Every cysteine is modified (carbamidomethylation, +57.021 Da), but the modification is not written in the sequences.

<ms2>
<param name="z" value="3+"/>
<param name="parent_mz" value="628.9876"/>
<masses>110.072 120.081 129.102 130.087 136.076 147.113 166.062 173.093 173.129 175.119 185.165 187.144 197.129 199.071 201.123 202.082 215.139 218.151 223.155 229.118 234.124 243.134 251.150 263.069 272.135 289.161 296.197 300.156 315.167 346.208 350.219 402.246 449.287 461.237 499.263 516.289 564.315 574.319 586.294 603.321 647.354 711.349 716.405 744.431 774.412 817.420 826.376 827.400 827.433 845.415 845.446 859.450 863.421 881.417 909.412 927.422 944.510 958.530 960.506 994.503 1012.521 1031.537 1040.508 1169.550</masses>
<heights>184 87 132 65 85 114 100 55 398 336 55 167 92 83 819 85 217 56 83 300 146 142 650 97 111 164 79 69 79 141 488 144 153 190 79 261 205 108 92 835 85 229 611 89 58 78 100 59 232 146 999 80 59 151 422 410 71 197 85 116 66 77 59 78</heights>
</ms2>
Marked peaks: 175.119 y1, 289.161 y2, 402.246 y3, 516.289 y4, 603.321 y5, 716.405 y6, 845.446 y7, 958.530 y8, 251.150 b2, 350.219 b3, 449.287 b4, 564.315 b5, 711.349 b6, 826.376 b7, 927.422 b8, 1040.508 b9, 1169.550 b10, 272.135 y2-NH3, 499.263 y4-NH3, 586.294 y5-NH3, 827.433 y7-H2O, 647.354 b6-CH4SO, 863.421 b8-CH4SO, 909.412 b8-H2O, 223.155 a2, 173.129 int. LS-CO, 187.144 int. TI-CO, 197.129 int. TI-H2O, 201.123 int. LS, 202.082 int. SN, 215.139 int. TI, 243.134 int. IE, 263.069 int. DM[+15.9949], 315.167 int. LSN, 110.072 immonium H
ID: LHVVDM[+15.9949]DTIELSNLNR, probability 0.99
Chemical formula: C79H133N23O28S
Monoisotopic mass: 1883.9411 Da
Explained intensity: 76%
Cleavages seen: 14 of 15
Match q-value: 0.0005
Neutral mass: 1883.941 Da
Order not shown by the fragments: L1-H2

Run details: The study's record names Spodoptera frugiperda and Trichoplusia ni. The sample: strain: Sf21; material: cells; extract: tryptic peptides, high pH reversed-phase prefractionated; method: MaxQuant Andromeda peak list, HCD FTMS. Enzymatic digestion was performed using trypsin. Note that fragments of known charge are reported as if singly charged.